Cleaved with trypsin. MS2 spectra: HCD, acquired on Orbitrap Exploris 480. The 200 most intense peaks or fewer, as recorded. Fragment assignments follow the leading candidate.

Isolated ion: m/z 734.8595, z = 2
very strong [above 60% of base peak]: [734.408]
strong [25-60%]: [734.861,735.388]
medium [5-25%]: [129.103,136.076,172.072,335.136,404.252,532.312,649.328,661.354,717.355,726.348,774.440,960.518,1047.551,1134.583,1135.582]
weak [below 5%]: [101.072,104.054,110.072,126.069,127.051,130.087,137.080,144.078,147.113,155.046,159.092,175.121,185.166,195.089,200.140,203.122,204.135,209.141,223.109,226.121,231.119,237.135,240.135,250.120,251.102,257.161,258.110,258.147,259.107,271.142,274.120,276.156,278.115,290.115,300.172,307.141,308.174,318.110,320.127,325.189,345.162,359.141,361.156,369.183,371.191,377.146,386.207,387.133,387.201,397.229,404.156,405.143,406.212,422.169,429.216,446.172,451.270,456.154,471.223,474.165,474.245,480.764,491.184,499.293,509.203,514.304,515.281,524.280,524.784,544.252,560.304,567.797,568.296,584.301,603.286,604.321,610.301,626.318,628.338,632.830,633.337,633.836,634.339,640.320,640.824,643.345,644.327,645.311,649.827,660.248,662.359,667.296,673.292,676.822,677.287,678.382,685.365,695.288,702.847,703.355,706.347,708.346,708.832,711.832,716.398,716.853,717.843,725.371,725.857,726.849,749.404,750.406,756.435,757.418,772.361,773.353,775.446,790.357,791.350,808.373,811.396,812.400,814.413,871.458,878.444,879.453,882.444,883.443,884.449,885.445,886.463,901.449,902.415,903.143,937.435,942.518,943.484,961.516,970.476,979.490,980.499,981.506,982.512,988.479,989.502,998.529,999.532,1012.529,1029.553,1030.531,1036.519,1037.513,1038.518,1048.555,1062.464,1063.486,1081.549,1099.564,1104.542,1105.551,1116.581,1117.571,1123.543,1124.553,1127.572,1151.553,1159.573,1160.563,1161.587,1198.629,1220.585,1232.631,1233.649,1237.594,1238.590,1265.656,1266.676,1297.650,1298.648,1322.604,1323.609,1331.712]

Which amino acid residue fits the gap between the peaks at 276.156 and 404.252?
Gap: 128.096 | Match: lysine (K) | Residue mass: 128.095

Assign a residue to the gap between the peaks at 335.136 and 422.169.
Gap 87.033: serine (S), residue mass 87.032.

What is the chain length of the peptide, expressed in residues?
Residue count: 12.

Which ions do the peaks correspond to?
y1 +K (147.113); y2 +E (276.156); y3 +K (404.252); y4 +Q (532.312); y5 +E (661.354); y6 +L (774.440); y7 +W (960.518); y7²⁺ (480.764); y8 +S (1047.551); y8²⁺ (524.280); y9 +S (1134.583); y9²⁺ (567.797); y10 +Y (1297.650); y10²⁺ (649.328); y11²⁺ +N (706.347); b2 +GN (172.072); b3 +Y (335.136); b4 +S (422.169); b5 +S (509.203); b6 +W (695.288); b7 +L (808.373); b11 (1322.604); y1-H2O (129.103); y1-NH3 (130.087); y2-H2O (258.147); y4-H2O (514.304); y4-NH3 (515.281); y5-H2O (643.345); y5-NH3 (644.327); y6-H2O (756.435); y6-NH3 (757.418); y7-NH3 (943.484); y8-NH3 (1030.531); y9-H2O (1116.581); y10-H2O²⁺ (640.320); b2-NH3 (155.046); b3-NH3 (318.110); b4-H2O (404.156); b4-NH3 (405.143); b7-H2O (790.357); a2 (144.078); a3 (307.141); precursor-H2O²⁺ (725.857); precursor-NH3²⁺ (726.348); precursor²⁺ (734.861); internal YS-CO (223.109); internal NY-CO (250.120); internal YS (251.102); internal QK (257.161); internal EQ (258.110); internal SW (274.120); internal NY (278.115); internal WL (300.172); internal EQK (386.207); internal WLE (429.216); internal LEQK (499.293); Q immonium (101.072); Y immonium (136.076); W immonium (159.092); Y immonium M+1 (137.080); y8²⁺ M+1 (524.784); y9²⁺ M+1 (568.296); y10-H2O²⁺ M+1 (640.824); y10²⁺ M+1 (649.827); y5 M+1 (662.359); precursor-NH3²⁺ M+1 (726.849); y6 M+1 (775.446); y7 M+1 (961.516); y8 M+1 (1048.555); y9 M+1 (1135.582); y10 M+1 (1298.648); b11 M+1 (1323.609)

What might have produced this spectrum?
GNYSSWLEQKEK - 0.99
Likely also present: MVNSGTEATMSALR (2+, m/z 734.35): y1 (175.121); b2 (231.119); b3 (345.162); y7 (749.404); y8 (878.444); y9 (979.490); y10 (1036.519); y11 (1123.543); y12 (1237.594)